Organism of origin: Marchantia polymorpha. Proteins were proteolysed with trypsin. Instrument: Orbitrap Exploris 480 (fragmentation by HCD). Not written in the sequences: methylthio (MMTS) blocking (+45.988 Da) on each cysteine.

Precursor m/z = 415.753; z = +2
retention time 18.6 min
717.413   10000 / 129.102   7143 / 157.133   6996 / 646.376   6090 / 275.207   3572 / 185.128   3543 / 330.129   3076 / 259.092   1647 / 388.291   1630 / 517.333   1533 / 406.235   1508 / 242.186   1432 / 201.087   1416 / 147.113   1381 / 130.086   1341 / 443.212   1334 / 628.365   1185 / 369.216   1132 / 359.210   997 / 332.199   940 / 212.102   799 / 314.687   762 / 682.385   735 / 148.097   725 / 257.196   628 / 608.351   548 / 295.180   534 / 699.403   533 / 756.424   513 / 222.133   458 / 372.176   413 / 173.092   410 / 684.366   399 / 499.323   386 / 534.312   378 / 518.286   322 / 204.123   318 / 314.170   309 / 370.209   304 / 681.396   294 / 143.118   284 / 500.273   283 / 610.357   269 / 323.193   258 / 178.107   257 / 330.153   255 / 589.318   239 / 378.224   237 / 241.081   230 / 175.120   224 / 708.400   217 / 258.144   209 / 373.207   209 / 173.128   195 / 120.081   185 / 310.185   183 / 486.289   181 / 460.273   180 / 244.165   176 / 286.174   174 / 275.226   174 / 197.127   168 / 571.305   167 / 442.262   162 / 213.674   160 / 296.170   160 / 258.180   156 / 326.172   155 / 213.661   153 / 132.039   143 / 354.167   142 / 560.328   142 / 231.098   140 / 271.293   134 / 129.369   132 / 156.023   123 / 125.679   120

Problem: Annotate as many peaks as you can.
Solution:
147.113 → y1
275.207 → y2
388.291 → y3
517.333 → y4
646.376 → y5
717.413 → y6
359.210 → y6 2+
185.128 → b2
314.170 → b3
443.212 → b4
129.102 → y1-H2O
130.086 → y1-NH3
257.196 → y2-H2O
258.180 → y2-NH3
499.323 → y4-H2O
628.365 → y5-H2O
314.687 → y5-H2O 2+
699.403 → y6-H2O
157.133 → a2
286.174 → a3
173.092 → AE-CO internal
201.087 → AE internal
231.098 → EE-CO internal
241.081 → EE-H2O internal
242.186 → IK internal
259.092 → EE internal
330.129 → AEE internal
354.167 → EEI-H2O internal
372.176 → EEI internal
500.273 → EEIK internal

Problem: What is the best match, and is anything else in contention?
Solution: LAEEIKK
Conf.: 99%

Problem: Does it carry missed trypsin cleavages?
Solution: Number missed: 1, directly after K6.

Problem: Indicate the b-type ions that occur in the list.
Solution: b2, b3 and b4.

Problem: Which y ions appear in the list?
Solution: y1, y2, y3, y4, y5 and y6.

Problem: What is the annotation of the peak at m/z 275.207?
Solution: The peak at m/z 275.207 comes from y2, that is, the last 2 residues (KK), charge 1+.